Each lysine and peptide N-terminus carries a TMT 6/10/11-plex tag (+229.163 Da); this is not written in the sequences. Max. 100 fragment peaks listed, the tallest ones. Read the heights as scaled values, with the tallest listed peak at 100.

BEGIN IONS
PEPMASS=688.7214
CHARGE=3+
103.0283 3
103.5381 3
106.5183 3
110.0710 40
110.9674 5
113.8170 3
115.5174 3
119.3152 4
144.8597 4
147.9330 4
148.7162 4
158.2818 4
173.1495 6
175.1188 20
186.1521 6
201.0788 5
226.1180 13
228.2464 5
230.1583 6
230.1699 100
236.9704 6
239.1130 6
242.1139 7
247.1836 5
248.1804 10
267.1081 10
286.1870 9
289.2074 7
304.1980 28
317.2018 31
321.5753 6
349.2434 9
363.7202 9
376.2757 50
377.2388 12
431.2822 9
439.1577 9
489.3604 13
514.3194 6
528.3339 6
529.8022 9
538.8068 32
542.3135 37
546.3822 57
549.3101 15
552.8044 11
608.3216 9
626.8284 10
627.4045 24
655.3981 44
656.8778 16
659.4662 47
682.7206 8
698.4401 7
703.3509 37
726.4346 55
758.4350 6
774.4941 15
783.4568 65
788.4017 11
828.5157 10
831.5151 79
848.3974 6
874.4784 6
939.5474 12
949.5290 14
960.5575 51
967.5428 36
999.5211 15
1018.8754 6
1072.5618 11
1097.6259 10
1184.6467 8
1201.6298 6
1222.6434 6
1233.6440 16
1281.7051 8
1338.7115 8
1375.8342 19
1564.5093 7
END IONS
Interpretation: SPQIAGPSHEGDLGLK
Probability correct: 0.99
Calculated monoisotopic mass: 2063.1417 Da
Intensity explained: 73%
Backbone bonds with an ion: 14 of 15
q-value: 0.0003
Precursor neutral mass: 2063.142 Da
Annotation: 110.0710: Imm-H, 226.1180: int PQ, 230.1699: tag ion, 239.1130: int HE-CO, 242.1139: int GPS, 267.1081: int HE, 289.2074: a1, 317.2018: b1, 376.2757: y1, 439.1577: int HEGD, 489.3604: y2, 514.3194: a3, 542.3135: b3, 546.3822: y3, 549.3101: y8++, 552.8044: b9++, 608.3216: b10-H2O++, 627.4045: a4, 655.3981: b4, 659.4662: y4, 682.7206: precursor-H2O+++, 698.4401: a5, 703.3509: b12++, 726.4346: b5, 774.4941: y5, 783.4568: b6, 788.4017: b14++, 831.5151: y6, 874.4784: y15++, 939.5474: a8, 949.5290: b8-H2O, 960.5575: y7, 967.5428: b8, 1097.6259: y8, 1184.6467: y9, 1233.6440: b10, 1281.7051: y10, 1338.7115: y11

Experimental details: Sampled organism(s): Canis lupus familiaris. Experimental condition: strain: MDCK-II. enzyme=trypsin. Measured on Orbitrap Fusion Lumos.